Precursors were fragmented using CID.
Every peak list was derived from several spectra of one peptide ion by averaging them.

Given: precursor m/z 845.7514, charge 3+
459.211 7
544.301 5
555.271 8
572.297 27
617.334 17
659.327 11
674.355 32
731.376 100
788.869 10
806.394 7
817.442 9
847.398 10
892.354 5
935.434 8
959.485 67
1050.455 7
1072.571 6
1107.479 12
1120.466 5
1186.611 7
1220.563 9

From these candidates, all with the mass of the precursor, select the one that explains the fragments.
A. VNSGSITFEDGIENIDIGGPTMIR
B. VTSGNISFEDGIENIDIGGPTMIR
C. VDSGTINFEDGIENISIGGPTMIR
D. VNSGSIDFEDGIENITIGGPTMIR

Answer: B
Matched b and y fragment ions: 12 for A, 14 for B, 3 for C and 3 for D.

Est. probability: 99%
Fragment ions:
* 617.334 = y5+
* 674.355 = y6+
* 731.376 = y7+
* 959.485 = y9+
* 1072.571 = y10+
* 1186.611 = y11+
* 459.211 = b5+
* 572.297 = b6+
* 659.327 = b7+
* 806.394 = b8+
* 935.434 = b9+
* 1050.455 = b10+
* 1107.479 = b11+
* 1220.563 = b12+
* 555.271 = b6-NH3+
* 544.301 = a6+